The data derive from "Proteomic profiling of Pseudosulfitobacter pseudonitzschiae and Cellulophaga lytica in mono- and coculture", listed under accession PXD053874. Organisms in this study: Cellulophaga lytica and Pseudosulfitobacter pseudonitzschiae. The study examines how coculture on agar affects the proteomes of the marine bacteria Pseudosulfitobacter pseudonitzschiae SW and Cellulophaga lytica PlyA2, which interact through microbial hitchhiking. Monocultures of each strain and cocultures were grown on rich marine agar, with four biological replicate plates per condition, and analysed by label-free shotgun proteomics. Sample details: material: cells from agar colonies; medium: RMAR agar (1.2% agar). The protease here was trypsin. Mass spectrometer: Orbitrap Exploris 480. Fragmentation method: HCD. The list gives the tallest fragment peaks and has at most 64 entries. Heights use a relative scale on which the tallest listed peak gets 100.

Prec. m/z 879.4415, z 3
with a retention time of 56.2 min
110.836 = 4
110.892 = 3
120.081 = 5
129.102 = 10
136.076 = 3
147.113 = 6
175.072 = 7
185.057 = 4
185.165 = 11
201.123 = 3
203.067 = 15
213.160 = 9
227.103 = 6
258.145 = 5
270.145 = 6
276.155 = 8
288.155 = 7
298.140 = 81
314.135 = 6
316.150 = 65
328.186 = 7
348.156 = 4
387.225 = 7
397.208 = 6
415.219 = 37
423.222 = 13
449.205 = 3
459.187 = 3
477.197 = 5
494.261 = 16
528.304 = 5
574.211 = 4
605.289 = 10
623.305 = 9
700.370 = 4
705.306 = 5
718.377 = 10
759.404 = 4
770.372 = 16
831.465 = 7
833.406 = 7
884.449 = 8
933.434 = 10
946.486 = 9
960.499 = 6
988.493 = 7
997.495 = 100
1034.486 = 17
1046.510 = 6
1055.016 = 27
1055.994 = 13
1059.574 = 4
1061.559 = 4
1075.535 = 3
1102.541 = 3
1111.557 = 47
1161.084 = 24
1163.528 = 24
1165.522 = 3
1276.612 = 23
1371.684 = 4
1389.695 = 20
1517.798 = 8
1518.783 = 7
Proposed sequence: DSLVLDPESYKLLETYFEAFEK 0.99
Chemical formula: C123H182N24O40; Monoisotopic mass: 2635.2945 Da; Mass error: +3.1 ppm; Matched intensity: 88%; Bond coverage: 18 of 21; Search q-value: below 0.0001; Protein: Dipeptidyl carboxypeptidase (Celly_2846, F0RBL3); Position in protein: 156-177; Observed mass: 2635.303 Da
Peak labels:
147.113	y(1)
276.155	y(2)
423.222	y(3)
494.261	y(4)
623.305	y(5)
770.372	y(6)
933.434	y(7)
1034.486	y(8)
1163.528	y(9)
1276.612	y(10)
1389.695	y(11)
1517.798	y(12)
759.404	y(12)^2
884.449	y(14)^2
997.495	y(16)^2
1055.016	y(17)^2
1111.557	y(18)^2
1161.084	y(19)^2
203.067	b(2)
316.150	b(3)
415.219	b(4)
528.304	b(5)
129.102	y(1)-18
258.145	y(2)-18
605.289	y(5)-18
1371.684	y(11)-18
988.493	y(16)-18^2
1102.541	y(18)-18^2
185.057	b(2)-18
298.140	b(3)-18
397.208	b(4)-18
175.072	a(2)
288.155	a(3)
387.225	a(4)
185.165	int(LV-28)
201.123	int(SL)
213.160	int(LV)
227.103	int(PE)
314.135	int(PES)
328.186	int(VLD)
348.156	int(FEA)
477.197	int(PESY)
718.377	int(PESYKL)
120.081	imm(F)
136.076	imm(Y)